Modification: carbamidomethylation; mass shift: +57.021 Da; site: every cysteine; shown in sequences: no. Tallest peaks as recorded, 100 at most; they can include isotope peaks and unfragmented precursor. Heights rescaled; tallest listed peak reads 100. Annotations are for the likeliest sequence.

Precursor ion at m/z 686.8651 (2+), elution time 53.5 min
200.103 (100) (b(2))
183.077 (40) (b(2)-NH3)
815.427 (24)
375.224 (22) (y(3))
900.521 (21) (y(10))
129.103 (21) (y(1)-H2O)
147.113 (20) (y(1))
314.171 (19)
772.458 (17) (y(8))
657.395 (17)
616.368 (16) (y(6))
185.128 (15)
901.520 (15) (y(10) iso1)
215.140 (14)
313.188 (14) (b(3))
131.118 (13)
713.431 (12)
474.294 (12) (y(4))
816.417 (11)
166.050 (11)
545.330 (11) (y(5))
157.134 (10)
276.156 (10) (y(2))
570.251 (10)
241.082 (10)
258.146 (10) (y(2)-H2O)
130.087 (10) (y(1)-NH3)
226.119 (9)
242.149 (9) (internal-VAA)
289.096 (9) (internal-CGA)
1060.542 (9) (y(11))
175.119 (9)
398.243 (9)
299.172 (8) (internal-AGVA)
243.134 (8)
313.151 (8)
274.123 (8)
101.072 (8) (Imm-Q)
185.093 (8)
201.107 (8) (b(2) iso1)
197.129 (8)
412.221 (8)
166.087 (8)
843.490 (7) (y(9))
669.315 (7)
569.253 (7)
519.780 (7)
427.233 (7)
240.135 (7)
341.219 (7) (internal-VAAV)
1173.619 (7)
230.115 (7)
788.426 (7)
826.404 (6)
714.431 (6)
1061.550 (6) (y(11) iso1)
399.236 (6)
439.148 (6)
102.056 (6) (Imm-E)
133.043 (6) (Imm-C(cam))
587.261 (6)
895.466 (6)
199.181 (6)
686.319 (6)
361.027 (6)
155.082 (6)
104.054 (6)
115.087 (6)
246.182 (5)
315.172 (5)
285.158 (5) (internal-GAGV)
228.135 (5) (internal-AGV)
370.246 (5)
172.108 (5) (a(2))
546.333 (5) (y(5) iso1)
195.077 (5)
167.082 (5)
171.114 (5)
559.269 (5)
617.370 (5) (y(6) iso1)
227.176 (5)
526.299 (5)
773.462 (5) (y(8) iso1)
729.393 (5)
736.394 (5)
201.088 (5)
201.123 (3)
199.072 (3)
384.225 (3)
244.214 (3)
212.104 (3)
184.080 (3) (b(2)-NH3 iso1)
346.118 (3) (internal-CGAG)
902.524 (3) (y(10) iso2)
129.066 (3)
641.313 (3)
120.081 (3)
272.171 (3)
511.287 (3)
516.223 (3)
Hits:
- AQLCGAGVAAVVEK, firm
PTMs: only the fixed ones
Elemental formula: C58H101N17O19S
Calculated mass: 1371.7180 Da
Precursor error: -1.7 ppm
Intensity explained: 50%
Order not shown by the fragments: A1-Q2, G7-V8

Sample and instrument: The sample was obtained from Homo sapiens. The study characterises protein phosphorylation changes in human primary macrophages infected with influenza A virus (H3N2 Udorn) for 6 hours, compared with uninfected cells. Digested lysates were fractionated by strong cation exchange, and the fractions were phosphopeptide-enriched and analysed by LC-MS/MS. Fragmentation type: HCD.